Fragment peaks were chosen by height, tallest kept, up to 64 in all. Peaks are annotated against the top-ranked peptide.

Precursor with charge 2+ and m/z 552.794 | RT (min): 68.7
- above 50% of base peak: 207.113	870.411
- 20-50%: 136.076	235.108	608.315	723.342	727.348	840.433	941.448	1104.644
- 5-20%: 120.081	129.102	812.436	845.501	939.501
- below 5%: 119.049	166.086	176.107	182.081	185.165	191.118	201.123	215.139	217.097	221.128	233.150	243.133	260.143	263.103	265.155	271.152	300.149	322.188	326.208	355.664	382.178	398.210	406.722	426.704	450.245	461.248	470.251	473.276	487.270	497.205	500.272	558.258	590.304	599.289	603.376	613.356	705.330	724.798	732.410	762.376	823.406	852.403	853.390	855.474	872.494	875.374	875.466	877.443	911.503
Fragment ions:
840.433 b7
727.348 b6
120.081 imm(F)
812.436 a7
939.501 b8
166.086 y1
599.289 b5
265.155 y2
461.248 b8-H2O²⁺
823.406 b7-NH3
271.152 b2
911.503 a8
300.149 b5²⁺
355.664 b6-NH3²⁺
470.251 b4
Proposed peptides: {"NRQAEQLVF": "99%"}
Molecular formula: C48H77N15O15; Calculated mass: 1103.5724 Da; Backbone bonds with an ion: 6 of 8; Precursor neutral mass: 1103.573 Da; Order not shown by the fragments: N1-R2, Q3-A4

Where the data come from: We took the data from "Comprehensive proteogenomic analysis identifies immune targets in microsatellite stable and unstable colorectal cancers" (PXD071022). Sample origin: Homo sapiens. Sample conditions: material: primary tumor tissue (colon); clinical group: colorectal adenocarcinoma; extract: HLA class I peptides (W6/32 immunoprecipitation). There was no protease digestion in this experiment. Instrument | Orbitrap Ascend.